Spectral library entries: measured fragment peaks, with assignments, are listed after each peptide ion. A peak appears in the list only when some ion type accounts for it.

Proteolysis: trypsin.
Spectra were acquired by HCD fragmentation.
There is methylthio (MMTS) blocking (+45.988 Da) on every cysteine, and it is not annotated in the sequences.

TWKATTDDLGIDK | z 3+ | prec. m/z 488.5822
129.1019, 0.427 "y1-H2O"
130.0858, 0.125 "y1-NH3"
143.1176, 0.081 "internal-LG-CO"
147.1124, 0.240 "y1"
159.0912, 0.158 "imm. W"
171.1122, 0.047 "internal-LG"
200.1389, 0.028 "internal-KA"
201.1230, 0.093 "internal-DL-CO"
203.0659, 0.026 "internal-DD-CO"
217.0815, 0.033 "internal-TD"
229.1176, 0.044 "internal-DL"
231.0602, 0.028 "internal-DD"
244.1288, 0.071 "y2-H2O"
245.1121, 0.029 "y2-NH3"
260.1387, 0.496 "a2"
262.1390, 0.590 "y2"
270.1234, 0.021 "b2-H2O"
273.1674, 0.041 "y5++"
283.1754, 0.021 "internal-KAT-H2O"
285.6544, 0.033 "b5-H2O++"
286.1384, 0.094 "internal-DLG"
288.1334, 0.245 "b2"
301.1864, 0.028 "internal-KAT"
315.1807, 0.082 "internal-WK"
332.1079, 0.050 "internal-TDD"
336.1794, 0.037 "b6-H2O++"
375.2225, 0.134 "y3"
386.2182, 0.040 "internal-WKA"
393.6912, 0.024 "b7-H2O++"
399.2222, 0.042 "internal-DLGI"
401.1650, 0.074 "internal-DDLG"
402.2336, 0.022 "internal-KATT"
402.6974, 0.032 "b7++"
416.2269, 0.042 "b3"
432.2439, 1.000 "y4"
451.2033, 0.032 "b8-H2O++"
460.2101, 0.090 "b8++"
469.2553, 0.055 "b4-H2O"
545.3279, 0.337 "y5"
570.3071, 0.052 "b5-H2O"
579.8032, 0.059 "y11-H2O++"
580.2993, 0.060 "y11-NH3++"
588.3145, 0.095 "b5"
588.8073, 0.231 "y11++"
660.3546, 0.266 "y6"
671.3531, 0.024 "b6-H2O"
681.8452, 0.050 "y12++"
689.3616, 0.021 "b6"
757.3664, 0.031 "y7-H2O"
775.3807, 0.260 "y7"
804.3886, 0.036 "b7"
858.4188, 0.023 "y8-H2O"
876.4288, 0.094 "y8"
901.3997, 0.057 "b8-H2O"
919.4138, 0.235 "b8"
959.4578, 0.022 "y9-H2O"
977.4757, 0.110 "y9"
1030.5027, 0.044 "y10-H2O"
1048.5129, 0.195 "y10"
1176.6018, 0.022 "y11"
Conf.: confident, 99%